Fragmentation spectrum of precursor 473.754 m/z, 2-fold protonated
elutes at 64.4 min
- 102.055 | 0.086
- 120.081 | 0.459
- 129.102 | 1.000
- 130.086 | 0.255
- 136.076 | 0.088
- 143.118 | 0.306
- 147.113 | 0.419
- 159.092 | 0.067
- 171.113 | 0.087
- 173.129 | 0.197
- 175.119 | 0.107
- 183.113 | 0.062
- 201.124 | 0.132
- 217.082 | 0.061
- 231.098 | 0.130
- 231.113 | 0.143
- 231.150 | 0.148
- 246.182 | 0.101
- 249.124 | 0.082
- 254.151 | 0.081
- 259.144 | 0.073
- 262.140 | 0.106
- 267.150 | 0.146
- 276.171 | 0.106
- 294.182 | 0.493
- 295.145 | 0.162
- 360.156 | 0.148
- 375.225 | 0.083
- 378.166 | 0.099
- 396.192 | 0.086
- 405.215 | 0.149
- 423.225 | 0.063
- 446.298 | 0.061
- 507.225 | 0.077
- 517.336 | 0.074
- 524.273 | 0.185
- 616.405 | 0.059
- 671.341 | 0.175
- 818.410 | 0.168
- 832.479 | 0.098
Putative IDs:
1. KFFTEFK | 99%
Elemental formula: C48H67N9O11
Theoretical neutral mass: 945.4960 Da
Cleavages seen: 6 of 6
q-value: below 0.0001
Protein's organism: Fusobacterium nucleatum
Neutral mass: 945.493 Da
Peak annotations:
129.10	y1-H2O
294.18	y2
120.08	imm(F)
147.11	y1
130.09	y1-NH3
524.27	y4
671.34	y5
818.41	y6
405.22	y3-H2O
360.16	internal-FTE-H2O
276.17	b2
378.17	internal-FTE
396.19	internal-FFT
102.06	imm(E)
259.14	b2-NH3
423.23	y3
Looks chimeric with: ISEVASLVK, 2+, precursor 473.29. Ions: b2 201.12, y2 246.18, y4 446.30, y5 517.34, y6 616.41, y8 832.48

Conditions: The specimen is from Fusobacterium nucleatum subsp. nucleatum ATCC 23726. The sample: strain: ATCC 23726; material: cells; genome: NZ_CP028109.1. enzyme=trypsin. Peptides were fragmented with HCD and the spectra were recorded on Orbitrap Fusion.